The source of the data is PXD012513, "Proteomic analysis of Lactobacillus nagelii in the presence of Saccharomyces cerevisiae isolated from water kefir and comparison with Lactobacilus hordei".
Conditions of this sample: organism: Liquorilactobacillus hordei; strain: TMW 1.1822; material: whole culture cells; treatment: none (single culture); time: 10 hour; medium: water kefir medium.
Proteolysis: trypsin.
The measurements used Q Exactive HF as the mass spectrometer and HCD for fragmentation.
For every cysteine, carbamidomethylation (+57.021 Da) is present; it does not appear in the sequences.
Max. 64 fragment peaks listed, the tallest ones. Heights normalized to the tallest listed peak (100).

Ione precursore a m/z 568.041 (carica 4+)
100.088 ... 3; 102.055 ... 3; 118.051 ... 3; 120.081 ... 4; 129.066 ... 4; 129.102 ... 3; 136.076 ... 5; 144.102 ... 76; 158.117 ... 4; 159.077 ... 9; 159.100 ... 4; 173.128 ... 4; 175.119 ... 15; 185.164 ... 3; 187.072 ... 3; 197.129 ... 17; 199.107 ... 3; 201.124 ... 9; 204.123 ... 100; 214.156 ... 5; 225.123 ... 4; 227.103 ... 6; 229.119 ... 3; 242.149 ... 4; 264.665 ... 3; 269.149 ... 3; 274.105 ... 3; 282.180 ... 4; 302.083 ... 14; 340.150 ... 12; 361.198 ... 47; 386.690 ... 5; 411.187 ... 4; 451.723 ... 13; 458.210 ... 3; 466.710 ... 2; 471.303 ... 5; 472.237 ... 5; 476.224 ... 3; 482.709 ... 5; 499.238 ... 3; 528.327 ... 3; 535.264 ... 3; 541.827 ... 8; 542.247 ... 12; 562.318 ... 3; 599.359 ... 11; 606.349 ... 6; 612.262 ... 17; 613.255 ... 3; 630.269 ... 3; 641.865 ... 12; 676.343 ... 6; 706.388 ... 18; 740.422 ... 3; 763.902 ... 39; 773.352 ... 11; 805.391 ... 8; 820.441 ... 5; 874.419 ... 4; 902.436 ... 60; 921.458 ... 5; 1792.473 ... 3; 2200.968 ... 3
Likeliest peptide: QIDASDLDEAEDRVIAGPAKR
Estimated probability: 50%
Other contenders: QIDASDIDEAEDRVIAGPAKR - 50%
The sequence fits with Ile and with Leu.
Precursor neutral mass: 2268.135 Da
Fragment annotation (top candidate):
y1	175.12
y4	471.30
y5	528.33
y5++	264.67
y6	599.36
y10++	541.83
y11++	606.35
y12++	641.87
y13++	706.39
y14++	763.90
y15++	820.44
y17++	921.46
b2	242.15
b6	630.27
b2-NH3	225.12
b3-NH3	340.15
b4-NH3	411.19
b6-H2O	612.26
b6-NH3	613.26
a2	214.16
DAS internal	274.11
imm E	102.06